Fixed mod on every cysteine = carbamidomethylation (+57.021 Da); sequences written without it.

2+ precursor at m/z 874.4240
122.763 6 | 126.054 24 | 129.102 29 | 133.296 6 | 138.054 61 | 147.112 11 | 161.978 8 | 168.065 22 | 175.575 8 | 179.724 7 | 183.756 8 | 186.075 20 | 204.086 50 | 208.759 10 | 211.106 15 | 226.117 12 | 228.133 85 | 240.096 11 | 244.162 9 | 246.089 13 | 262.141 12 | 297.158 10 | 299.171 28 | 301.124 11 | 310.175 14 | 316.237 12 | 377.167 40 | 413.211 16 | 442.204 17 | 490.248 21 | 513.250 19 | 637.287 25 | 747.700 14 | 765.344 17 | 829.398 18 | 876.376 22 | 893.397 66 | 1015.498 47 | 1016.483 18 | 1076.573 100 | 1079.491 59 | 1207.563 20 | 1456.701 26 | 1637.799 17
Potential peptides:
#1 VQANQQSVQQM(ox)IDDK: highly likely, 90%
Modified residues: oxidation on M11
Elemental formula: C70H118N22O28S
Calculated mass: 1746.8207 Da
Error: +7.3 ppm
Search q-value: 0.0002
Observed mass: 1746.833 Da
Residues the ladder does not order: V1-Q2, S7-V8
Peak labels: b2 at 228.133; y7 at 893.397; y9 at 1079.491; y9-CH4SO at 1015.498; y3 at 377.167; y1-H2O at 129.102; b3 at 299.171; y13-CH4SO at 1456.701; y5 at 637.287; y7-NH3 at 876.376; y4 at 490.248; y10 at 1207.563; y7-CH4SO at 829.398; int QANQ at 442.204; y6 at 765.344; b4 at 413.211; b2-NH3 at 211.106; y2 at 262.141; y1 at 147.112

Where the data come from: The sample is from Mytilus edulis. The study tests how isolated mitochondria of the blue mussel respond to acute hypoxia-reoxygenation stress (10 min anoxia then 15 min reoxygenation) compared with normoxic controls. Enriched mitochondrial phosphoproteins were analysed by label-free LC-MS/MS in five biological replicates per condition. Digestive gland mitochondria; Pro-Q Diamond phosphoprotein enrichment; short SDS-PAGE, in-gel reduction, alkylation, trypsin digestion, StageTip cleanup; nano-LC reversed phase ESI-MS/MS on Q Exactive Plus, label-free. Sample details: material: digestive gland mitochondria; extract: phosphoprotein enrichment; treatment: hypoxia-reoxygenation (10 min anoxia, 15 min reoxygenation). Cleavage enzyme: trypsin.